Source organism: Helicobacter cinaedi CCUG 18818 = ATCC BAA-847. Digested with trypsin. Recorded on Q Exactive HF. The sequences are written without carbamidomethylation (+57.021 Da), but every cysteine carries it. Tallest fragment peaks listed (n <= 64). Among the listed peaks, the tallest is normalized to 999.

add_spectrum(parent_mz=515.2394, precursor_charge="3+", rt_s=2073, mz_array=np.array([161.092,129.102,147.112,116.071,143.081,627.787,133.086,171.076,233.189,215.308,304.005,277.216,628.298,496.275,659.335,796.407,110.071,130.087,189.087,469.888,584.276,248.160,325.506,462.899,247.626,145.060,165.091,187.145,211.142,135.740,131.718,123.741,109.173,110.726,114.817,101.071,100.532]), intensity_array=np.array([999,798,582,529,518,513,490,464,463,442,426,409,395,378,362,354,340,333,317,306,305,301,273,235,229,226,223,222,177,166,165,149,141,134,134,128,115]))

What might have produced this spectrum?
TSTSGGQEHYFTTK
Reliability: secure
Next best: none close

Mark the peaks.
161.092: a2; 129.102: y1-H2O; 147.112: y1; 116.071: y2-NH3 2+; 627.787: y11 2+; 171.076: b2-H2O; 496.275: y4; 659.335: y5; 796.407: y6; 110.071: immonium H; 130.087: y1-NH3; 189.087: b2; 584.276: y10 2+; 248.160: y2; 145.060: internal SG; 101.071: immonium Q

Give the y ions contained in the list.
y1, y2, y4, y5, y6, y10 and y11.